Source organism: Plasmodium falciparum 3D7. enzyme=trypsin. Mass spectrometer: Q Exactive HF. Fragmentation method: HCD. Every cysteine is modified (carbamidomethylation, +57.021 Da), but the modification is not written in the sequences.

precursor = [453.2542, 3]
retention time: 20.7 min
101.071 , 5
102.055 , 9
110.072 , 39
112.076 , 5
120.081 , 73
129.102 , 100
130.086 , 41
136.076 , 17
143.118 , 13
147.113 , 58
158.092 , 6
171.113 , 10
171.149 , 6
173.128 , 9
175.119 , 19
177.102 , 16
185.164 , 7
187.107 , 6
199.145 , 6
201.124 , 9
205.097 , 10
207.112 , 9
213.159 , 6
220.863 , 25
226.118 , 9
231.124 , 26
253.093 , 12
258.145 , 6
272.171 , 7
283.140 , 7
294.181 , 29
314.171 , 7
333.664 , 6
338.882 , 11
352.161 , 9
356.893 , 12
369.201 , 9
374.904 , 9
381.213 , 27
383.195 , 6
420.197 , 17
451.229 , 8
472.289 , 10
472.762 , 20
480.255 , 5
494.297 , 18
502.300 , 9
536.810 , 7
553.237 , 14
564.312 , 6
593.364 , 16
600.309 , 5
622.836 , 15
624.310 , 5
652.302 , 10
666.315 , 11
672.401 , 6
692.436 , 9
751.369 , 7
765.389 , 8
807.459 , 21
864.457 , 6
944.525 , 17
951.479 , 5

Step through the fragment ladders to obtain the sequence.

Charge 3+ and m/z 453.2542 put the neutral mass of the precursor at 1356.741 Da.

y ions in order from the C-terminus, measured from water plus a proton (19.018):
y1 147.113: +128.095 = K
y2 294.181: +147.068 = F
y3 381.213: +87.032 = S
y4 494.297: +113.084 = L/I
y5 593.364: +99.067 = V
y6 692.436: +99.072 = V
y7 807.459: +115.023 = D
y8 944.525: +137.066 = H
Gap from the last y ion to MH+: 413.22 = unidentified residues

For the b series, read from the N-terminus and start from a proton (1.007):
b2 171.113: +170.106 = a gap (could be A + V, or G + L/I, in either order)
b 666.315: +495.202 = unidentified residues
b 765.389: +99.074 = V
b 864.457: +99.068 = V

Given the precursor mass, the b ion at 171.113 and the y ion at 944.525 break bonds that are 243.12 apart: a gap (could be D + K, or G + W, or R + S, in either order)

So far the sequence reads [170.106 Da][243.12 Da]HDVVLSFK, with masses in place of the unread parts. Each L may be isoleucine.

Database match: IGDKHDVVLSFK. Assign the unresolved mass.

170.106 = IG (calculated 170.106)
243.12 = DK (calculated 243.122)
Its calculated mass is 1356.740 Da, and the precursor gives 1356.741.

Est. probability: 99%
Peak labels:
- 110.072: imm. H
- 120.081: imm. F
- 129.102: y1-H2O
- 130.086: y1-NH3
- 143.118: a2
- 147.113: y1
- 171.113: b2
- 171.149: int(VV-CO)
- 173.128: int(LS-CO)
- 185.164: int(VL-CO)
- 199.145: int(VV)
- 201.124: int(LS)
- 213.159: int(VL)
- 253.093: int(HD)
- 258.145: a3
- 294.181: y2
- 314.171: int(DVV)
- 333.664: b6++
- 352.161: int(HDV)
- 381.213: y3
- 383.195: b7++
- 451.229: int(HDVV)
- 472.762: y8++
- 480.255: int(KHDV)
- 494.297: y4
- 536.810: y9++
- 593.364: y5
- 622.836: y11++
- 666.315: b6
- 692.436: y6
- 765.389: b7
- 807.459: y7
- 864.457: b8
- 944.525: y8